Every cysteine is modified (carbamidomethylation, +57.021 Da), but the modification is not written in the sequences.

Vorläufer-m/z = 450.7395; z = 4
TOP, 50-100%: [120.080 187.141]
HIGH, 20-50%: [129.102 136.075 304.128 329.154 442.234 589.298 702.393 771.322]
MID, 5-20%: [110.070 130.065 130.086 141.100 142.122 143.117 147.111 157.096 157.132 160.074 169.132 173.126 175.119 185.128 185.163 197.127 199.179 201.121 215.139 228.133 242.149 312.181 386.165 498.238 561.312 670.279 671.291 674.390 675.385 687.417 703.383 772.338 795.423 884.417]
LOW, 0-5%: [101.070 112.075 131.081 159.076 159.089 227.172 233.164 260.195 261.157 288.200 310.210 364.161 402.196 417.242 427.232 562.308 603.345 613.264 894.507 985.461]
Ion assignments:
m/z 175.119: y1
m/z 312.181: y2
m/z 498.238: y4
m/z 613.264: y5
m/z 670.279: y6
m/z 771.322: y7
m/z 386.165: y7++
m/z 884.417: y8
m/z 985.461: y9
m/z 329.154: b3
m/z 442.234: b4
m/z 589.298: b5
m/z 702.393: b6
m/z 561.312: a5
m/z 674.390: a6
m/z 131.081: int(TG-CO)
m/z 159.076: int(TG)
m/z 187.141: int(LT-CO)
m/z 197.127: int(LT-H2O)
m/z 199.179: int(LL-CO)
m/z 215.139: int(LT)
m/z 227.172: int(LL)
m/z 233.164: int(LF-CO)
m/z 261.157: int(LF)
m/z 110.070: immonium H
m/z 120.080: immonium F
Candidate: RGDLFLLTLTGDGEHR - high, 99%
Elemental formula: C78H126N24O25
Mass error: -2.1 ppm
Measured neutral mass: 1798.929 Da

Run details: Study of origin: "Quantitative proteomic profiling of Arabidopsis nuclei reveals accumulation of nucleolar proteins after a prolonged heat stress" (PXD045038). Organism(s): Arabidopsis thaliana. The sample: strain: Col-0; material: seedling nuclei; time: 15-day-old seedlings; medium: MS medium with 1% sucrose; extract: nuclear protein extract. Enzymatic digestion was performed using trypsin. What were the spectra measured on? Q Exactive Plus.